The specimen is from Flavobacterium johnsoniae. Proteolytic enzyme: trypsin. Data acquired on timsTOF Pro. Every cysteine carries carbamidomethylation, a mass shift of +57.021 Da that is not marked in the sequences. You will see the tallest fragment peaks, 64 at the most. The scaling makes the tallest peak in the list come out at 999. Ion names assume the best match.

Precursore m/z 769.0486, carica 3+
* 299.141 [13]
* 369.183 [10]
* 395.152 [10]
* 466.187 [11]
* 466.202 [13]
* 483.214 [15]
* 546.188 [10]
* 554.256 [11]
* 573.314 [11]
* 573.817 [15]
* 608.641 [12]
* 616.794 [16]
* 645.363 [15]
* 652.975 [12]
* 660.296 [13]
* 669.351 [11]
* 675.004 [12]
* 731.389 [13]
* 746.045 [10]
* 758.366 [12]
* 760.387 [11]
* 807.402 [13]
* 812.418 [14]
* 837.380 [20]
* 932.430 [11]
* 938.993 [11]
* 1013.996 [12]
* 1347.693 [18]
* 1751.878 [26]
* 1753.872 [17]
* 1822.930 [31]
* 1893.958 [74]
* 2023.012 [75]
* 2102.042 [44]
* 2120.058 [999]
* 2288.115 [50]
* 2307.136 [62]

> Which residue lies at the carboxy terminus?
Lysine, K.

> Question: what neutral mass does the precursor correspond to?
(m/z − 1.00728) × 3 = 2304.124 Da.

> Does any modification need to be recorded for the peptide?
No, there is none to report.

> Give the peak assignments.
645.363,y_6
760.387,y_7
573.314,y_10(2+)
1347.693,y_12
812.418,y_14(2+)
1751.878,y_15
1822.930,y_16
1893.958,y_17
2023.012,y_18
675.004,y_18(3+)
2120.058,y_19
483.214,b_5
554.256,b_6
2102.042,y_19-H2O
395.152,b_4-NH3
466.187,b_5-NH3
573.817,y_10(2+) isotope

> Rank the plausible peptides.
ANPEAAQYISDKEKDAELNAK
Probability correct: 0.99